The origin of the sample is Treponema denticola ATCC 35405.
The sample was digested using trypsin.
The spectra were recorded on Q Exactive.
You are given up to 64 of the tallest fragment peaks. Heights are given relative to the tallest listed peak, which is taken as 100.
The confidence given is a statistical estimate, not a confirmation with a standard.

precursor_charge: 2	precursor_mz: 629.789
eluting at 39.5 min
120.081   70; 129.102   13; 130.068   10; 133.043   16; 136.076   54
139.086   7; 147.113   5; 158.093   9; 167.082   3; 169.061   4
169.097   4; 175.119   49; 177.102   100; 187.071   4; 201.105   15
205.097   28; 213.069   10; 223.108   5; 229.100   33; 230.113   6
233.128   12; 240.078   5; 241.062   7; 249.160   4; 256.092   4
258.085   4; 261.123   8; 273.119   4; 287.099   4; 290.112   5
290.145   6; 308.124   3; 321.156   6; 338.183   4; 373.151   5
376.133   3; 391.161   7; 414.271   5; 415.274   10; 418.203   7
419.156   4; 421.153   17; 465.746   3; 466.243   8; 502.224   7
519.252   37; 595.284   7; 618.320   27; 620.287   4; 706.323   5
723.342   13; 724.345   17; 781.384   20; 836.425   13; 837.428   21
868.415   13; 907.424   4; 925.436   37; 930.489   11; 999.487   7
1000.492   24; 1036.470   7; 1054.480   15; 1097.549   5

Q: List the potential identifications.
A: GFEGSYVTQDR
Assignment confidence: almost certain

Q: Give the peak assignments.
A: 175.119 = y1; 290.145 = y2; 418.203 = y3; 519.252 = y4; 618.320 = y5; 781.384 = y6; 868.415 = y7; 925.436 = y8; 1054.480 = y9; 205.097 = b2; 391.161 = b4; 158.093 = y1-NH3; 273.119 = y2-NH3; 502.224 = y4-NH3; 907.424 = y8-H2O; 1036.470 = y9-H2O; 373.151 = b4-H2O; 177.102 = a2; 169.061 = int EG-H2O; 187.071 = int EG; 230.113 = int TQ; 290.112 = int GSY-H2O; 308.124 = int GSY; 120.081 = imm(F); 136.076 = imm(Y)

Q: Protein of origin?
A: Sporulation related repeat protein (TDE_1639, Q73M70), residues 263 to 273.